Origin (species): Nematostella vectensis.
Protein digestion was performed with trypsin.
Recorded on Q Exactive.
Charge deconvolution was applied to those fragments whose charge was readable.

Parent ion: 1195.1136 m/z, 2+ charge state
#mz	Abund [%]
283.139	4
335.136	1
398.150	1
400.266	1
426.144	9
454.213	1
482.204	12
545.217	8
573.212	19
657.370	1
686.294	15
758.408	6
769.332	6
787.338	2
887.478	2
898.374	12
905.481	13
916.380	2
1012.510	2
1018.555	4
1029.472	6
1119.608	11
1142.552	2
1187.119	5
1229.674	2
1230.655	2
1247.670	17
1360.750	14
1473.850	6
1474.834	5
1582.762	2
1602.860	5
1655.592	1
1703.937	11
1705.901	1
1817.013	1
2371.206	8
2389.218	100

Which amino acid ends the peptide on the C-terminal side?
Residue: lysine (K).

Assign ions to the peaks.
400.266 = y3 +RPK; 657.370 = y5 +EQ; 758.408 = y6 +T; 905.481 = y7 +F; 1018.555 = y8 +I; 1119.608 = y9 +T; 1247.670 = y10 +Q; 1360.750 = y11 +I; 1473.850 = y12 +L; 1602.860 = y13 +E; 1703.937 = y14 +T; 1817.013 = y15 +L; 426.144 = b4; 573.212 = b5 +F; 686.294 = b6 +L; 787.338 = b7 +T; 916.380 = b8 +E; 1029.472 = b9 +L; 1142.552 = b10 +I; 887.478 = y7-H2O; 1229.674 = y10-H2O; 1230.655 = y10-NH3; 769.332 = b7-H2O; 898.374 = b8-H2O; 398.150 = a4; 545.217 = a5; 2389.218 = parent

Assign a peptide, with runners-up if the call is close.
(pyro)-QGPC(cam)FLTELIQTIFTEQRPK (prob. 0.99)

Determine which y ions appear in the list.
y3, y5, y6, y7, y8, y9, y10, y11, y12, y13, y14 and y15.

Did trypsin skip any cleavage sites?
No missed sites.

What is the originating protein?
Vitellogenin (NEMVEDRAFT_v1g205229, A7S177), residues 420 to 439.

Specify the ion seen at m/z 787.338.
Peak m/z 787.338 -> b7: the first 7 residues (QGPCFLT), charge 1+.